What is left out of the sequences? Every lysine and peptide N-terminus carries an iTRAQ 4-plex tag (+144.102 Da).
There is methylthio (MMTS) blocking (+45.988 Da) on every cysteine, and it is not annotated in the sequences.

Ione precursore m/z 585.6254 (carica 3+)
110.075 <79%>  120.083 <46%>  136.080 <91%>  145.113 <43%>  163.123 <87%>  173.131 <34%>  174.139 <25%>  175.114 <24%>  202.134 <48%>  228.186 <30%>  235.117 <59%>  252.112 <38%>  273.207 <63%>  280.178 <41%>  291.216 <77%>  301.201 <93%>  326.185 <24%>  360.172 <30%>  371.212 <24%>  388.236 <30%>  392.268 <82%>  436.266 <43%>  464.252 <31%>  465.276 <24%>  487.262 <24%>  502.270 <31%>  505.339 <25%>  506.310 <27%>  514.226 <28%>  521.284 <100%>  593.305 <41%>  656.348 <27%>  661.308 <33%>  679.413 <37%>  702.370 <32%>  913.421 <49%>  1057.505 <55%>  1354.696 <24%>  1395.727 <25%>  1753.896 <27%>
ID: AAMNEIFDYGRPAR [toss-up, 60%]
Measured neutral mass: 1753.854 Da
Fragment assignments: 661.308: b5; 326.185: y3-NH3; 702.370: y6-NH3; 120.083: immonium F

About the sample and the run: Species sampled: Acidithiobacillus ferrooxidans ATCC 53993. The sample: strain: ATCC 53993; material: cells; itraq mix: control (114), adapted to 100 mM CdSO4 (115), 60 min shock in 75 mM CdSO4 (116). The proteins had been digested by trypsin. The spectra were recorded on TripleTOF 5600.